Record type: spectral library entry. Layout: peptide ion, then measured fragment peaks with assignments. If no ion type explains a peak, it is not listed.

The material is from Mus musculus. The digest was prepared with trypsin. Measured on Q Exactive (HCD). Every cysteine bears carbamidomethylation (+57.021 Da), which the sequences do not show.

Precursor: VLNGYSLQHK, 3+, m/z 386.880
110.072 34 immonium H
129.102 45 y(1)-H2O
130.087 20 y(1)-NH3
136.076 100 immonium Y
144.077 15 int NG-CO
147.113 29 y(1)
172.072 24 int NG
185.165 89 a(2)
213.160 18 b(2)
228.134 17 int LN
266.161 22 y(2)-H2O
284.172 45 y(2)
335.135 14 int NGY
394.221 14 y(3)-H2O
395.203 12 y(3)-NH3
412.233 11 y(3)
416.719 22 y(7)²⁺
465.228 16 y(8)-NH3²⁺
473.738 14 y(8)²⁺
525.316 17 y(4)
612.347 71 y(5)
775.407 18 y(6)
832.430 29 y(7)
946.469 9 y(8)
Probability correct: 0.99

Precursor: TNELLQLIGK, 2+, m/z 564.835
101.071 11 immonium Q
129.102 94 y(1)-H2O
130.086 17 y(1)-NH3
147.113 27 y(1)
186.124 24 y(2)-H2O
188.103 16 a(2)
199.071 29 b(2)-NH3
204.134 85 y(2)
216.098 100 b(2)
242.150 30 int LQ
244.093 12 int NE
317.218 54 y(3)
328.112 32 b(3)-NH3
345.142 37 b(3)
355.233 55 int LLQ
357.177 11 int NEL
430.302 42 y(4)
441.197 14 b(4)-NH3
468.319 17 int LLQL
541.334 12 y(5)-NH3
558.361 22 y(5)
671.445 77 y(6)
784.529 30 y(7)
913.575 38 y(8)
Probability correct: 0.99

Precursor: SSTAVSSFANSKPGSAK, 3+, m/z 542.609
120.081 36 immonium F
129.102 33 y(1)-H2O
147.077 27 a(2)
147.113 22 y(1)
155.082 13 int PG
173.093 28 y(4)-NH3²⁺
175.072 21 b(2)
187.108 10 int VS
258.108 32 b(3)-H2O
329.144 25 b(4)-H2O
347.156 12 b(4)
393.178 8 int SSFA
430.235 11 y(9)²⁺
441.246 10 y(5)-H2O
459.255 60 y(5)
503.768 25 y(10)²⁺
547.284 37 y(11)²⁺
590.802 100 y(12)²⁺
640.336 35 y(13)²⁺
674.385 20 y(7)
675.853 23 y(14)²⁺
788.423 20 y(8)
859.463 31 y(9)
1006.515 18 y(10)
1180.586 8 y(12)
Probability correct: 0.99

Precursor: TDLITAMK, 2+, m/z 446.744
129.102 73 y(1)-H2O
130.086 41 y(1)-NH3
145.097 27 int TA-CO
147.113 77 y(1)
173.092 12 int TA
189.087 76 a(2)
199.181 32 int LI-CO
217.082 100 b(2)
227.175 13 int LI
268.166 18 int ITA-H2O
278.153 58 y(2)
286.175 11 int ITA
330.166 24 b(3)
349.190 38 y(3)
450.238 96 y(4)
563.322 66 y(5)
676.405 82 y(6)
791.431 34 y(7)
Probability correct: 0.99